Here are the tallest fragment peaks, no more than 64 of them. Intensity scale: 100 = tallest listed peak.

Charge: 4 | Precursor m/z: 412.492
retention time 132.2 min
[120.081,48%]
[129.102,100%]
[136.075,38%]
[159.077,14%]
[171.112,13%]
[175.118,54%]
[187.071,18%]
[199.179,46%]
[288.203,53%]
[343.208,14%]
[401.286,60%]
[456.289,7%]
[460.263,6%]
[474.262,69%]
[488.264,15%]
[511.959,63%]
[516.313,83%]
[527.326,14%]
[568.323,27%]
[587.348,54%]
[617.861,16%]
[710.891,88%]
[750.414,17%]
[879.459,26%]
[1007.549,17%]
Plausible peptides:
#1 ILGEVKKEYADILR | tentative, 50%
#2 ILGEVKKEYADLLR | tentative, 50%
Peak identities, assuming the first:
* 136.075 = Imm-Y
* 159.077 = GE-CO internal
* 171.112 = LG internal
* 175.118 = y1+
* 187.071 = GE internal
* 199.179 = a2+
* 288.203 = y2+
* 401.286 = y3+
* 474.262 = y12+++
* 511.959 = y13+++
* 516.313 = y4+
* 568.323 = y9++
* 587.348 = y5+
* 617.861 = y10++
* 710.891 = y12++
* 750.414 = y6+
* 879.459 = y7+
* 1007.549 = y8+
Looks chimeric with: RSMIFAAIAPR/3 at m/z 411.57, with y3+ 343.208, y4+ 456.289, b4+ 488.264, y5+ 527.326

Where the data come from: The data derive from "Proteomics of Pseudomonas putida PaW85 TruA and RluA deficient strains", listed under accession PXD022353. Derived from Pseudomonas putida KT2440. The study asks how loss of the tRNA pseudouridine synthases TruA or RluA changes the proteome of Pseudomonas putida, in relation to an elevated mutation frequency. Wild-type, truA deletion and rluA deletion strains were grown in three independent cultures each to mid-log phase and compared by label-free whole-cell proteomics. The sample: strain: PaW85 (KT2440 isogenic); material: whole cells; genotype: rluA deletion; medium: M9 glucose + casamino acids; time: mid-log phase. The proteins underwent trypsin digestion. Note that the instrument was LTQ Orbitrap XL.